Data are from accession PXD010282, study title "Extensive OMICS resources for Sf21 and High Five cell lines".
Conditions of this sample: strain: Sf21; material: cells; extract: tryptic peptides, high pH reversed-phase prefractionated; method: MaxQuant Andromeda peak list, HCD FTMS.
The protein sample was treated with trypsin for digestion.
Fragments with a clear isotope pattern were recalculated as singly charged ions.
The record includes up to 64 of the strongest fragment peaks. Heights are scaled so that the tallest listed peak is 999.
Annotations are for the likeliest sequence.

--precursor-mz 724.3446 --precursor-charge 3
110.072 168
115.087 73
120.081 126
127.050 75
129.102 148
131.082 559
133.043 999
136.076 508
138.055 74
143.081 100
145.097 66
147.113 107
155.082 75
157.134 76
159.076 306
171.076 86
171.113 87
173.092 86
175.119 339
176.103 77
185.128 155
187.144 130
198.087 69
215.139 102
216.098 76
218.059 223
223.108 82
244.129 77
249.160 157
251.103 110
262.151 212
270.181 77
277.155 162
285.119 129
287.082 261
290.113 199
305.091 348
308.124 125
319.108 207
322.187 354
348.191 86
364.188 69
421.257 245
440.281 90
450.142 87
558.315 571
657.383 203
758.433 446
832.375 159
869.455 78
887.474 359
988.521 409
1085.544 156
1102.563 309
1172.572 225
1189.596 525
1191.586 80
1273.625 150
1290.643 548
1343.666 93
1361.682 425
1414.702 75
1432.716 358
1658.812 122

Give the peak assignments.
m/z 175.119: y1 +R
m/z 322.187: y2 +F
m/z 421.257: y3 +V
m/z 558.315: y4 +H
m/z 657.383: y5 +V
m/z 758.433: y6 +T
m/z 887.474: y7 +E
m/z 988.521: y8 +T
m/z 1102.563: y9 +N
m/z 1189.596: y10 +S
m/z 1290.643: y11 +T
m/z 1361.682: y12 +A
m/z 1432.716: y13 +A
m/z 159.076: b2 +SA
m/z 319.108: b3 +C[Carbamidomethyl]
m/z 1085.544: y9-17
m/z 1172.572: y10-17
m/z 1273.625: y11-17
m/z 1343.666: y12-18
m/z 1414.702: y13-18
m/z 131.082: a2
m/z 115.087: int AA-28
m/z 143.081: int AA
m/z 145.097: int AT-28
m/z 155.082: int AT-18
m/z 157.134: int LA-28
m/z 173.092: int AT
m/z 185.128: int LA
m/z 198.087: int NT-18
m/z 216.098: int NT
m/z 218.059: int C[Carbamidomethyl]G
m/z 223.108: int SY-28
m/z 244.129: int AAT
m/z 249.160: int YL-28
m/z 251.103: int SY
m/z 277.155: int YL
m/z 287.082: int C[Carbamidomethyl]GS-18
m/z 290.113: int GSY-18
m/z 305.091: int C[Carbamidomethyl]GS
m/z 308.124: int GSY
m/z 348.191: int YLA
m/z 364.188: int SYL
m/z 110.072: Imm-H
m/z 120.081: Imm-F
m/z 133.043: Imm-C(cam)
m/z 136.076: Imm-Y

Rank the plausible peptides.
SAC[Carbamidomethyl]GSYLAATSNTETVHVFR (99%)

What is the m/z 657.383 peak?
The annotation at m/z 657.383 is y5, which stands for the last 5 residues (VHVFR), charge 1+.

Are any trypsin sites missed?
There are none.

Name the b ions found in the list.
b2 and b3.

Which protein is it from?
WD repeat domain phosphoinositide-interacting protein 2 isoform X1 (LOC118264771, A0A9R0CY20, Spodoptera frugiperda), residues 239 to 258.